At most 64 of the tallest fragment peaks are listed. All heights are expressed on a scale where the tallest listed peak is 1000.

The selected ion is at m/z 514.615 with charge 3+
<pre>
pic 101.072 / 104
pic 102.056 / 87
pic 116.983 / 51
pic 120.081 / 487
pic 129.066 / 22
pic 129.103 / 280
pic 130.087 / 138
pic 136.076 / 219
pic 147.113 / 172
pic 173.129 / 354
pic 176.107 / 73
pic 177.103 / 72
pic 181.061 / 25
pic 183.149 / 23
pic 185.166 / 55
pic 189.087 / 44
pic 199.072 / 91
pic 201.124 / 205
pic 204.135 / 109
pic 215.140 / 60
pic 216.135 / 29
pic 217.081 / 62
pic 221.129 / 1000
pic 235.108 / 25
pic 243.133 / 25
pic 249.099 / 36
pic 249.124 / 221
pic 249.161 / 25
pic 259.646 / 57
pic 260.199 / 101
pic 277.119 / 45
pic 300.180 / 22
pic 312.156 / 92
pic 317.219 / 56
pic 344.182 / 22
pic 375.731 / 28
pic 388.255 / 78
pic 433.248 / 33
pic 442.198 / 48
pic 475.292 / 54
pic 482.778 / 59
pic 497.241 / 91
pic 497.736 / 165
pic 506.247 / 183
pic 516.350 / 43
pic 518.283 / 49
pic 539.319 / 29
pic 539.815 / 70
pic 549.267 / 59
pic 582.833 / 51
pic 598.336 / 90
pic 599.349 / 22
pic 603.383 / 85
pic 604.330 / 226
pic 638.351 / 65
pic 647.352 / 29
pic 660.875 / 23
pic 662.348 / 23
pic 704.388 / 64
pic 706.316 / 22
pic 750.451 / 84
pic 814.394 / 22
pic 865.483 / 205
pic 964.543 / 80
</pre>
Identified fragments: a2 = 221.13, immonium F = 120.08, int. SL-CO = 173.13, y1-H2O = 129.10, b2 = 249.12, int. SL = 201.12, y8 = 865.48, y1 = 147.11, y1-NH3 = 130.09, y2 = 204.14, int. ES-H2O = 199.07, immonium E = 102.06, y6 = 603.38, y7 = 750.45, y9 = 964.54, y4 = 388.26, y12-H2O²⁺ = 638.35, int. ES = 217.08, y9²⁺ = 482.78, y3 = 317.22, y11²⁺ = 582.83, int. FE = 277.12, int. ES-CO = 189.09, y5 = 516.35, y8²⁺ = 433.25, y10²⁺ = 539.32, y12²⁺ = 647.35, int. SK = 216.14, y7²⁺ = 375.73, int. FS = 235.11
Call: TFESLVDFSKALGK
Chance of being right: 99%
Next best: none in contention
Molecular formula: C71H112N16O22; Observed mass: 1540.823 Da

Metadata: Sample species: Homo sapiens. Recorded for this sample: method: Q Exactive, LC-MS/MS. The digest was prepared with trypsin. Tandem mass spectra were obtained by HCD.